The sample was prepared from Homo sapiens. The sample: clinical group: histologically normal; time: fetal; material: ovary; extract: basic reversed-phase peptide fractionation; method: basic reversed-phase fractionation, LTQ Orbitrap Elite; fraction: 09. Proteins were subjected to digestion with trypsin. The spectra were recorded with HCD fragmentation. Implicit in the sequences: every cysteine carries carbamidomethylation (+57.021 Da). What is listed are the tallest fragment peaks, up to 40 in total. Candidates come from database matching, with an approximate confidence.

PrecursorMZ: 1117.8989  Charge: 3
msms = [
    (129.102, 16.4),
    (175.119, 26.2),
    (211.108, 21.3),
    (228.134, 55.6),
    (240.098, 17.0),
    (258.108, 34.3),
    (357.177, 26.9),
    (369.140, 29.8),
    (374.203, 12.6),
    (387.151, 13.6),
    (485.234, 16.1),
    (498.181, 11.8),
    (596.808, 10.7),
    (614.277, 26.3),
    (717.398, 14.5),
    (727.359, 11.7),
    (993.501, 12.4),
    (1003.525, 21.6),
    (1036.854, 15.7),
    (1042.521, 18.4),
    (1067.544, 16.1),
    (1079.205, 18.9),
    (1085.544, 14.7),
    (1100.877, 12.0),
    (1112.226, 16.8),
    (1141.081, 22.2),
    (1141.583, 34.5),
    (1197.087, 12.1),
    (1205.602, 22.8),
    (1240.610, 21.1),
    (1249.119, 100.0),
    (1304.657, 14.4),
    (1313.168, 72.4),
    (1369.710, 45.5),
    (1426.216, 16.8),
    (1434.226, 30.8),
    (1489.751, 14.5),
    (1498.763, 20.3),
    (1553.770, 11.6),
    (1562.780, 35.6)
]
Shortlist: {"VQEQELKSEFEQNLSEKLSEQELQFRR": "probable, 90%"}
Modifications: none | Elemental formula: C144H231N41O51 | Monoisotopic mass: 3350.6743 Da | Precursor error: +0.2 ppm | Share of listed intensity explained: 80% | Cleavages seen: 12 of 26 | Protein: MICOS complex subunit MIC60 (IMMT, Q16891) | Taxon: Homo sapiens | Precursor neutral mass: 3350.675 Da | Order taken from the database: V1-Q2, E11-E16, K17-L18, S19-R26
Labelled peaks: y1 at 175.119, b2-NH3 at 211.108, b2 at 228.134, int QE-H2O at 240.098, int QE at 258.108, b3 at 357.177, int EQE-H2O at 369.140, int EQE at 387.151, b4 at 485.234, y9 2+ at 596.808, b5 at 614.277, y11 2+ at 717.398, b6 at 727.359, y17 2+ at 1067.544, precursor-NH3 3+ at 1112.226, y18 2+ at 1141.081, y18 2+ isotope at 1141.583, y19-NH3 2+ at 1197.087, y19 2+ at 1205.602, y20-NH3 2+ at 1240.610, y20 2+ at 1249.119, y21-NH3 2+ at 1304.657, y21 2+ at 1313.168, y22 2+ at 1369.710, y23 2+ at 1434.226, y24-NH3 2+ at 1489.751, y25-H2O 2+ at 1553.770, y25 2+ at 1562.780